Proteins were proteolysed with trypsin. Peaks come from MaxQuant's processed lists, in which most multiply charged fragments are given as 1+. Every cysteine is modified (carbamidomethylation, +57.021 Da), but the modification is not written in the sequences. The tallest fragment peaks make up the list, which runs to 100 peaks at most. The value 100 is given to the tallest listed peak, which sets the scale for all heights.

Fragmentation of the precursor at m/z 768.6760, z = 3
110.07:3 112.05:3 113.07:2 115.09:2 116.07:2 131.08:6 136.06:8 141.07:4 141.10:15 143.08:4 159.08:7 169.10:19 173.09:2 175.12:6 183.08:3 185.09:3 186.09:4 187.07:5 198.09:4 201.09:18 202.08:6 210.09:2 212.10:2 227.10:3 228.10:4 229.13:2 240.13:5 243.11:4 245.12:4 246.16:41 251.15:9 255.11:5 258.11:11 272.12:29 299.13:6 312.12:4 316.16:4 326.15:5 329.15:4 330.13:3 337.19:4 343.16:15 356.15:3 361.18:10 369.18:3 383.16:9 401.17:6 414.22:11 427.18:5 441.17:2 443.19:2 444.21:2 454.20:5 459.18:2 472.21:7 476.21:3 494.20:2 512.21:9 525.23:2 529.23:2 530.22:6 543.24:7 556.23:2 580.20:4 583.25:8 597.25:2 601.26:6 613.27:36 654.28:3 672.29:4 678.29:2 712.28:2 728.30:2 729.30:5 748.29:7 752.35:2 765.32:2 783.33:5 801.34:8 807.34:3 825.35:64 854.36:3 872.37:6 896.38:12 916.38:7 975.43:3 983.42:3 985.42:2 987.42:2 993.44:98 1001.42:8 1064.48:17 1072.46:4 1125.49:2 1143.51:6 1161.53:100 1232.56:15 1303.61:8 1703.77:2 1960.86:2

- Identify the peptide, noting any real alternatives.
  ASGGAGEAAEAEAAPAPAPDHDDAR (prob. 0.99)

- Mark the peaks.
  immonium H: 110.07
internal AA-CO: 115.09
a2: 131.08
b2-H2O: 141.07
internal AP-CO: 141.10
internal AA: 143.08
b2: 159.08
internal AP: 169.10
internal EA-CO: 173.09
y1: 175.12
internal EA-H2O: 183.08
internal GGA: 186.09
internal GE: 187.07
b3-H2O: 198.09
internal EA: 201.09
internal SGG: 202.08
y2-NH3: 229.13
internal AAP: 240.13
internal GGAG: 243.11
y2: 246.16
b4-H2O: 255.11
internal AGE: 258.11
b5-H2O: 326.15
internal AGEA: 329.15
internal EAE: 330.13
internal APAP: 337.19
y3: 361.18
internal EAAP: 369.18
internal EAAE: 401.17
y4-NH3: 459.18
y4: 476.21
b7-H2O: 512.21
b7: 530.22
internal PDHDD: 580.20
b8-H2O: 583.25
b8: 601.26
y5: 613.27
b9-H2O: 654.28
b9: 672.29
y6: 728.30
y15²⁺: 752.35
b10-H2O: 783.33
b10: 801.34
y7-H2O: 807.34
y7: 825.35
b11-H2O: 854.36
b11: 872.37
y8: 896.38
y9-H2O: 975.43
y9: 993.44
b12: 1001.42
y10: 1064.48
b13: 1072.46
y11: 1161.53
y12: 1232.56
y13: 1303.61
y17: 1703.77
y20: 1960.86